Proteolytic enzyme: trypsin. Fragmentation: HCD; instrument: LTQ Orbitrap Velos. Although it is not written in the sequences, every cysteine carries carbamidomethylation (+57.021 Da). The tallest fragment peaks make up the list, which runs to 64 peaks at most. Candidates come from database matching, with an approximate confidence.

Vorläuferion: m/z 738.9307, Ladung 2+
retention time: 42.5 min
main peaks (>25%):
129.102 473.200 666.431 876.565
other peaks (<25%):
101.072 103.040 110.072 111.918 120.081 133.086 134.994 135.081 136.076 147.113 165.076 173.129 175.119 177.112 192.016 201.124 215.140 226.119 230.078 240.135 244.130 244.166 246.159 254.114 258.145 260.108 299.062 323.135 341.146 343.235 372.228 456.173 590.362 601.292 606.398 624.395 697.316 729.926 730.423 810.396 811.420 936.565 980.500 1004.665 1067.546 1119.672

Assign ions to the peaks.
- y8, 876.565
- y6, 666.431
- b4, 473.200
- y9, 1004.665
- internal DK, 244.130
- y10, 1119.672
- y1, 175.119
- b5, 601.292
- b4-NH3, 456.173
- precursor-NH3^2+, 730.423
- y11^2+, 624.395
- b2, 230.078
- b7, 811.420
- precursor-H2O^2+, 729.926
- b3-NH3, 341.146
- internal KDK, 372.228
- y2, 246.159

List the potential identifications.
* NDKDKPLPPLLAR: 99%

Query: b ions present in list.
b2, b4, b5 and b7.

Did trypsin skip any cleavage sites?
Number missed: 1, directly after K3.

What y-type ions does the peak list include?
y1, y2, y6, y8, y9, y10 and y11.